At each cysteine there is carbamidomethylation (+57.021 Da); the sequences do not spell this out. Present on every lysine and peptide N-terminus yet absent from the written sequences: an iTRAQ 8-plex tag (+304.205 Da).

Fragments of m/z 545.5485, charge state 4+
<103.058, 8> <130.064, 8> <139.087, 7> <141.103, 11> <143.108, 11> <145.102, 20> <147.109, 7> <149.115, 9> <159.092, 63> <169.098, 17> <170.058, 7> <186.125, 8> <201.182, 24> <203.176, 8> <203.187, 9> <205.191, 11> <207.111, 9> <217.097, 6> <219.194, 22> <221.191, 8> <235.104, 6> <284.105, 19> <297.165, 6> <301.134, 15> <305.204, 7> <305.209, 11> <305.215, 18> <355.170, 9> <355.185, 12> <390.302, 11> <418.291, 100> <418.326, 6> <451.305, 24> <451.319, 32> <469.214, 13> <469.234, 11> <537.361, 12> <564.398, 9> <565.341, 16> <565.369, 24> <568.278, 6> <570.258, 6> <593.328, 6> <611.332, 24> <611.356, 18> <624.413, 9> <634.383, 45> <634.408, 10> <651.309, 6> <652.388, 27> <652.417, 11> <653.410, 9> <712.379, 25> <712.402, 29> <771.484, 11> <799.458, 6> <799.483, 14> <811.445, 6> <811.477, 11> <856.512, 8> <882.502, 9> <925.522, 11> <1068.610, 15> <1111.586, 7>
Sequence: LFSFTPAWNVTCK, near certain
Precursor error: -5.0 ppm | Explained intensity: 51% | Backbone bonds with an ion: 10 of 12 | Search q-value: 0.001 | From protein: PYD and CARD domain containing (PYCARD, A0ABI7YZT8) | Location: 162-174 | Precursor neutral mass: 2178.165 Da
Assignments:
<103.058, 8> [unknown] <130.064, 8> [unknown] <139.087, 7> [unknown] <141.103, 11> [internal-PA-CO] <143.108, 11> [unknown] <145.102, 20> [unknown] <147.109, 7> [unknown] <149.115, 9> [unknown] <159.092, 63> [imm W] <169.098, 17> [internal-PA] <170.058, 7> [unknown] <186.125, 8> [unknown] <201.182, 24> [unknown] <203.176, 8> [unknown] <203.187, 9> [unknown] <205.191, 11> [unknown] <207.111, 9> [unknown] <217.097, 6> [unknown] <219.194, 22> [unknown] <221.191, 8> [unknown] <235.104, 6> [unknown] <284.105, 19> [unknown] <297.165, 6> [unknown] <301.134, 15> [internal-WN] <305.204, 7> [unknown] <305.209, 11> [unknown] <305.215, 18> [intact tag] <355.170, 9> [unknown] <355.185, 12> [unknown] <390.302, 11> [a1] <418.291, 100> [b1] <418.326, 6> [unknown] <451.305, 24> [unknown] <451.319, 32> [y1] <469.214, 13> [unknown] <469.234, 11> [unknown] <537.361, 12> [a2] <564.398, 9> [unknown] <565.341, 16> [unknown] <565.369, 24> [b2] <568.278, 6> [unknown] <570.258, 6> [unknown] <593.328, 6> [unknown] <611.332, 24> [unknown] <611.356, 18> [y2] <624.413, 9> [a3] <634.383, 45> [b3-H2O] <634.408, 10> [unknown] <651.309, 6> [unknown] <652.388, 27> [b3] <652.417, 11> [unknown] <653.410, 9> [unknown] <712.379, 25> [unknown] <712.402, 29> [y3] <771.484, 11> [unknown] <799.458, 6> [b4] <799.483, 14> [unknown] <811.445, 6> [unknown] <811.477, 11> [y4] <856.512, 8> [unknown] <882.502, 9> [b5-H2O] <925.522, 11> [y5] <1068.610, 15> [b7] <1111.586, 7> [y6]

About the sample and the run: In terms of species, the sample is from Felis catus. Sample conditions: time: 7 days post-infection. Proteins were proteolysed with trypsin. Recorded on TripleTOF 5600.